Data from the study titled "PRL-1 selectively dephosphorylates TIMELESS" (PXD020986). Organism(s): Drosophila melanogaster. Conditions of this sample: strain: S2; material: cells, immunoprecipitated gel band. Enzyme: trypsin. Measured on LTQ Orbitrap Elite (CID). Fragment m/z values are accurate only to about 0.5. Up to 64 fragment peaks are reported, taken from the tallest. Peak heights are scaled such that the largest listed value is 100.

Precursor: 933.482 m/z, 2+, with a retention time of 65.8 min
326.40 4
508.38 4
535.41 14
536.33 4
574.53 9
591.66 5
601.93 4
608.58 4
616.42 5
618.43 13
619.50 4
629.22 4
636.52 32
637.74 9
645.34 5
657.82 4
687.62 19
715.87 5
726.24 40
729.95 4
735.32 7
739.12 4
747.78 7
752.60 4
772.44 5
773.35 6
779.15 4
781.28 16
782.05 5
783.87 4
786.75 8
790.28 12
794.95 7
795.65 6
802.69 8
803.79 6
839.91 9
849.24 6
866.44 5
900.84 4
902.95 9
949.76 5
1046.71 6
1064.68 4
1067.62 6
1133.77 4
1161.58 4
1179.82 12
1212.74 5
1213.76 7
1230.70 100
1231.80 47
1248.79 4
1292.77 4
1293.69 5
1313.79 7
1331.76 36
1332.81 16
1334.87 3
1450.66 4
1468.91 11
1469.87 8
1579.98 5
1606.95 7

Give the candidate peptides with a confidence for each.
GLVQHTPTDDDISNLLK
Reliability: 99%

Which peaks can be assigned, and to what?
574.53 -> y5, 687.62 -> y6, 802.69 -> y7, 1133.77 -> y10, 1230.70 -> y11, 1331.76 -> y12, 1468.91 -> y13, 535.41 -> b5, 636.52 -> b6, 949.76 -> b9, 1064.68 -> b10, 1179.82 -> b11, 1292.77 -> b12, 1606.95 -> b15, 1212.74 -> y11-H2O, 1213.76 -> y11-NH3, 1313.79 -> y12-H2O, 726.24 -> y13-H2O++, 1579.98 -> y14-NH3, 790.28 -> y14-H2O++, 618.43 -> b6-H2O, 1046.71 -> b10-H2O, 608.58 -> a6, 536.33 -> b5 13C, 1231.80 -> y11 13C, 1332.81 -> y12 13C, 1469.87 -> y13 13C

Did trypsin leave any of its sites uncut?
None.

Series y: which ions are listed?
y5, y6, y7, y10, y11, y12 and y13.